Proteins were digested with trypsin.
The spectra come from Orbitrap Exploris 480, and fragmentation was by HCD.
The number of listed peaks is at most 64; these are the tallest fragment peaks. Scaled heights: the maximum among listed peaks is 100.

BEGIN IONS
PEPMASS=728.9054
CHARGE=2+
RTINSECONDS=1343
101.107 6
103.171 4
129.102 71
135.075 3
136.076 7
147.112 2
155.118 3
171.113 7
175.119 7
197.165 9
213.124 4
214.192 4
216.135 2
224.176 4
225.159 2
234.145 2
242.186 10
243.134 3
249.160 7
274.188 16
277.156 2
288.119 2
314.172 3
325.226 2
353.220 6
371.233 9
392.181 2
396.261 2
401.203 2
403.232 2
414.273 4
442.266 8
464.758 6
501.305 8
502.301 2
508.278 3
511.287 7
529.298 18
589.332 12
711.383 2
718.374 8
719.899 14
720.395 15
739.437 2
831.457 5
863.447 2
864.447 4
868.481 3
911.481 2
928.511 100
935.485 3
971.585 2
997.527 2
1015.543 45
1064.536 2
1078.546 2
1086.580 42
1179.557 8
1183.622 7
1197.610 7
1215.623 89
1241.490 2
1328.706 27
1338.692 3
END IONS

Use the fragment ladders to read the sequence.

Precursor m/z 728.9054 at 2+ works out to 1455.796 Da neutral mass.

The y series is read from the C-terminus and starts from water plus a proton (19.018):
y1 175.119: +156.101 = R
y2 274.188: +99.069 = V
y3 403.232: +129.044 = E
y4 502.301: +99.069 = V
y5 589.332: +87.031 = S
y6 718.374: +129.042 = E
y7 831.457: +113.083 = L/I
y8 928.511: +97.054 = P
y9 1015.543: +87.032 = S
y10 1086.580: +71.037 = A
y11 1215.623: +129.043 = E
y12 1328.706: +113.083 = L/I
MH+ - last y ion: 128.10 = K

Reading the b ions from the N-terminus, with a proton (1.007) as the start:
b2 242.186: +241.179 = maybe K + L/I; order not shown
b3 371.233: +129.047 = E
b4 442.266: +71.033 = A
b5 529.298: +87.032 = S
b7 739.437: +210.139 = maybe L/I + P; order not shown
b8 868.481: +129.044 = E
b? 1183.622: +315.141 = maybe E + W; order not shown
Remaining mass between the last b ion and MH+ - H2O: 255.17 = maybe R + V; order not shown

Peptide match KIEASPIESVEVR; calc. mass 1455.793 Da. The mass differences alone cannot distinguish L from I.

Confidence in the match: 0.99
Annotation: 101.11 -> a1; 175.12 -> y1; 214.19 -> a2; 224.18 -> b2-H2O; 225.16 -> b2-NH3; 242.19 -> b2; 243.13 -> int IE; 274.19 -> y2; 288.12 -> int EAS; 314.17 -> int IEA; 353.22 -> b3-H2O; 371.23 -> b3; 401.20 -> int IEAS; 403.23 -> y3; 414.27 -> a4; 442.27 -> b4; 464.76 -> y8^2; 501.31 -> a5; 502.30 -> y4; 508.28 -> y9^2; 511.29 -> b5-H2O; 529.30 -> b5; 589.33 -> y5; 718.37 -> y6; 719.90 -> precursor-H2O^2; 720.40 -> precursor-NH3^2; 739.44 -> b7; 831.46 -> y7; 868.48 -> b8; 911.48 -> y8-NH3; 928.51 -> y8; 997.53 -> y9-H2O; 1015.54 -> y9; 1086.58 -> y10; 1183.62 -> b11; 1197.61 -> y11-H2O; 1215.62 -> y11; 1328.71 -> y12